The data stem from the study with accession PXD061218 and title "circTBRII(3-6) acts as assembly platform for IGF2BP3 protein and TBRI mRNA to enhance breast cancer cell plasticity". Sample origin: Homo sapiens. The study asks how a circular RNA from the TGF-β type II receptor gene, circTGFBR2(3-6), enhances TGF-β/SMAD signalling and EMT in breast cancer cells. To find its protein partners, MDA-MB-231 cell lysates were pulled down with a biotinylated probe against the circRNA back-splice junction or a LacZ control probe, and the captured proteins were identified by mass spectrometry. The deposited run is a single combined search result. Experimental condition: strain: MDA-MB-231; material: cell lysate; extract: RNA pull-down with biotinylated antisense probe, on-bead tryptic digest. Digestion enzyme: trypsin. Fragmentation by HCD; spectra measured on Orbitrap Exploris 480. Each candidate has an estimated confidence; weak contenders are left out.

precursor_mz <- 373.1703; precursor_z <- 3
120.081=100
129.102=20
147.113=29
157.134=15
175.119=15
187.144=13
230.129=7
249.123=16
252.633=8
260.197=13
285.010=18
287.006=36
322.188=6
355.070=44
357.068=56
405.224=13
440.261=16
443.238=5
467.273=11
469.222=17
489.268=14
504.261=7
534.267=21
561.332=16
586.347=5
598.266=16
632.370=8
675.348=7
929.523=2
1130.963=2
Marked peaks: 120.081 Imm-F; 175.119 y1; 322.188 y2; 405.224 y3-64; 469.222 y3; 534.267 y4-64; 598.266 y4
Peptide: EVQYEM[Oxidation]FR - confident
Precursor error: -1.7 ppm
Matched intensity: 34%
Backbone bonds with an ion: 4 of 7
Protein match: Teneurin-2 (TENM2, Q9NT68)